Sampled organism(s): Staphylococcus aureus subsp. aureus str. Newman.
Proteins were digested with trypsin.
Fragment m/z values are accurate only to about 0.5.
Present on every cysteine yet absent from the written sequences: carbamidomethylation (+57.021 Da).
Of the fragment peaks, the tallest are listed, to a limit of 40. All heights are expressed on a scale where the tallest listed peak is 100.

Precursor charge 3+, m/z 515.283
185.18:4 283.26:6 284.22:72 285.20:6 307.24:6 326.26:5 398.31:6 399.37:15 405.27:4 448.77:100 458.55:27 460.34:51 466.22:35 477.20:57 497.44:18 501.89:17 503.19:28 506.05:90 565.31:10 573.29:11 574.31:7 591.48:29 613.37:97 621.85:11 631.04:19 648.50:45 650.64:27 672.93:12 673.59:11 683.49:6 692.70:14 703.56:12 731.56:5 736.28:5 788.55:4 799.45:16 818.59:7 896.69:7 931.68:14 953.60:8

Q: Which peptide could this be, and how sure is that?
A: {"K[Label:13C(6)15N(2)]VVNAAGPWVDDVR[Label:13C(6)15N(4)]": "confident, 99%"}

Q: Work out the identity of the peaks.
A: 185.18 y1; 284.22 y2; 399.37 y3; 448.77 y7^2; 466.22 b9^2; 477.20 y8^2; 573.29 b11^2; 591.48 b6; 613.37 y5; 621.85 b12-H2O^2; 631.04 b12^2; 648.50 b7; 799.45 y6; 896.69 y7; 931.68 b9; 953.60 y8

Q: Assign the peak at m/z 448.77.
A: Ion: y7^2. m/z: 448.77. Corresponds to the last 7 residues (PWVDDVR), charge 2+.

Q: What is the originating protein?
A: Aerobic glycerol-3-phosphate dehydrogenase (glpD, Q99UH2), residues 225 to 238.